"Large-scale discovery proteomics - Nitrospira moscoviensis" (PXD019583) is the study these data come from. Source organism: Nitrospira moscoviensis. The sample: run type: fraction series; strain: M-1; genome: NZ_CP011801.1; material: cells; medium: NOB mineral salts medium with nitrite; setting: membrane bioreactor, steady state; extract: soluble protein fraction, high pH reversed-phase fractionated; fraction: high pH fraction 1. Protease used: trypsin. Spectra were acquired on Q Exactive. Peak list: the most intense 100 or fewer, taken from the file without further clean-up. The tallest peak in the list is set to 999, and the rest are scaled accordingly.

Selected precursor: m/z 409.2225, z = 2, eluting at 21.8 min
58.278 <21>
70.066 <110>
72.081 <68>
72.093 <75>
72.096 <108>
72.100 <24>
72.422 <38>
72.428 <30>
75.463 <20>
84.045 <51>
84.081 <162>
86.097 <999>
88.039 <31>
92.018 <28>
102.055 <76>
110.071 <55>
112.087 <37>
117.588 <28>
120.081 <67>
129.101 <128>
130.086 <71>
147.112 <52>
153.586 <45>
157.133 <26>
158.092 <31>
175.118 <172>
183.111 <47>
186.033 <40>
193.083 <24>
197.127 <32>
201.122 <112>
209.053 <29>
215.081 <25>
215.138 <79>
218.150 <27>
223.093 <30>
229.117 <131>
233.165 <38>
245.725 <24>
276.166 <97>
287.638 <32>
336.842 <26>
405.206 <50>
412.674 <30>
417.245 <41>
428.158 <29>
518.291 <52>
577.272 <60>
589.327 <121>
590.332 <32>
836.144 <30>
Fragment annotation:
84.05: Imm-E-H2O
86.10: Imm-L/I
88.04: Imm-D
102.06: Imm-E
112.09: Imm-R-NH3
158.09: y1-NH3
175.12: y1
201.12: a2
229.12: b2
276.17: y2
405.21: y3
518.29: y4
589.33: y5
590.33: y5 iso1
Assignment: LDALETR 98%
Elemental formula: C34H60N10O13 | Theoretical neutral mass: 816.4341 Da | Error: -4.5 ppm | Explained intensity: 52% | Bond coverage: 5 of 6 | Organism: Nitrospira moscoviensis | Precursor neutral mass: 816.430 Da | Stretches of unproven order: L1-D2